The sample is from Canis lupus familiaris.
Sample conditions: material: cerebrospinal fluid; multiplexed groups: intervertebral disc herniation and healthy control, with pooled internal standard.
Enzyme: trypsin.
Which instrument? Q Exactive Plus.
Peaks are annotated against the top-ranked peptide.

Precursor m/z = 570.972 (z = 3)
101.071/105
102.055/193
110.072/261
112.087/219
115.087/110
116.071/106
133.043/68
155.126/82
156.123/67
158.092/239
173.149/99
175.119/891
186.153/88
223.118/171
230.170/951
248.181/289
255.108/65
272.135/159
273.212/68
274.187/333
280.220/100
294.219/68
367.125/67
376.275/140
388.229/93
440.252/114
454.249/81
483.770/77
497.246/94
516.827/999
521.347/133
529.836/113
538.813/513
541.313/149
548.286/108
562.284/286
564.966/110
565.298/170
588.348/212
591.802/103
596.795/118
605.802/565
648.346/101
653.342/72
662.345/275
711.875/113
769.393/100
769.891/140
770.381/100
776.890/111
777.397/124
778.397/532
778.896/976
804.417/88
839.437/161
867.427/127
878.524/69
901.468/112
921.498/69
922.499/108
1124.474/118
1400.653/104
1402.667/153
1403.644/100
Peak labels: imm(E) 102.055, imm(R-NH3) 112.087, imm(C(cam)) 133.043, y1-NH3 158.092, y1 175.119, intact tag 230.170, y2-NH3 272.135, b1(2+) 294.219, y3 388.229, b3(2+) 454.249, b5(2+) 562.284, p-H2O(3+) 564.966, p-NH3(3+) 565.298, y5 588.348, b6-H2O(2+) 596.795, b6(2+) 605.802, b7-H2O(2+) 653.342, b7(2+) 662.345, b8(2+) 711.875, y7 804.417, y9 1124.474
Possible sequences:
  [+229.1629]-K[+229.1629]C[+57.0215]C[+57.0215]SESLVNR	almost certain
PTMs: a TMT 6/10/11-plex tag on the N-terminus, a TMT 6/10/11-plex tag on K1, carbamidomethylation on C2 and carbamidomethylation on C3 | Formula: C64[13C]8H125N19[15N]2O22S2 | Monoisotopic mass: 1709.8959 Da | Matched intensity: 40% | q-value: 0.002 | From protein: Albumin (ALB, P49822) | Protein positions: 499-508 | Taxon: Canis lupus | Observed mass: 1709.894 Da | Order not shown by the fragments: S4-E5